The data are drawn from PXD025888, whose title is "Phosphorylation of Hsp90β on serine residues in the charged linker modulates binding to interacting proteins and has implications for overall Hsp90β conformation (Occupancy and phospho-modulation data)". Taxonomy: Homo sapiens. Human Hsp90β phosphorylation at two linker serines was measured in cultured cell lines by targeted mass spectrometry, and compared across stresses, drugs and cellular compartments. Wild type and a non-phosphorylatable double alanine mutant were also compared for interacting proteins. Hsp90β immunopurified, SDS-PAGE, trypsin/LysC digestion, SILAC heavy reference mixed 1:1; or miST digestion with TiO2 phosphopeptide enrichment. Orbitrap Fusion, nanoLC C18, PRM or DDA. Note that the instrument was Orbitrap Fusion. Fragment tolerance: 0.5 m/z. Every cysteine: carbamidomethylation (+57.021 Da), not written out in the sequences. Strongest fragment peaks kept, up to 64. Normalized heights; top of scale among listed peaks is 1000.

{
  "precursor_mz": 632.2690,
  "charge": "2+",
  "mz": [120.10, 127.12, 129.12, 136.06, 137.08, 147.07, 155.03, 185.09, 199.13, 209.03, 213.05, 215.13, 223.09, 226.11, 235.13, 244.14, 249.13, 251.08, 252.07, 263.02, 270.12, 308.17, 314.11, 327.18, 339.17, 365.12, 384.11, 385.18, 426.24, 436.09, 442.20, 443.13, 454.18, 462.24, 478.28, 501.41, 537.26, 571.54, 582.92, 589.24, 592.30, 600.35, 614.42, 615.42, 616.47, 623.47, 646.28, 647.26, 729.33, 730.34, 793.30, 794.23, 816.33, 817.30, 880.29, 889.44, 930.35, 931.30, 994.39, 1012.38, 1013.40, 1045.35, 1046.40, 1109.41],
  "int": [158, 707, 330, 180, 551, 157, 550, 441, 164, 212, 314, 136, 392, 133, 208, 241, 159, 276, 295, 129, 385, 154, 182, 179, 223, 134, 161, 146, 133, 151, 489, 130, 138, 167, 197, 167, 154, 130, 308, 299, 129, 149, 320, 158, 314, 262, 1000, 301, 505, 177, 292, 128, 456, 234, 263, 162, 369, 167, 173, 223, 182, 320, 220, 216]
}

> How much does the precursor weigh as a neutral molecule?
Evaluating 2 × (m/z − 1.00728) gives 1262.523 Da.

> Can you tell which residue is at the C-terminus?
R, arginine.

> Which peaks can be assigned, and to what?
| m/z | ion |
|---|---|
| 185.09 | y1 +R(+10) |
| 314.11 | y2 +E |
| 385.18 | y3 +A |
| 442.20 | y4 +G |
| 589.24 | y5 +F |
| 646.28 | y6 +G |
| 793.30 | y7 +M(ox) |
| 880.29 | y8 +S |
| 994.39 | y9 +N |
| 1109.41 | y10 +D |
| 155.03 | b2 +GP |
| 270.12 | b3 +D |
| 384.11 | b4 +N |
| 137.08 | b2-18 |
| 252.07 | b3-18 |
| 454.18 | b5-17 |
| 127.12 | a2 |
| 623.47 | parent-18(2+) |
| 120.10 | immonium F |
| 647.26 | y6 isotope |
| 794.23 | y7 isotope |

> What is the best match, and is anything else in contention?
* GPDNSM(ox)GFGAER(+10) (near certain, 99%)

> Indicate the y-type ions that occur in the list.
y1, y2, y3, y4, y5, y6, y7, y8, y9 and y10.

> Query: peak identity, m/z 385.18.
m/z 385.18 is labelled y3, which refers to the last 3 residues (AER), charge 1+.

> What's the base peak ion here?
At m/z 646.28 the ion is y6, which denotes the last 6 residues (GFGAER), charge 1+.

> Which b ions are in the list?
b2, b3 and b4.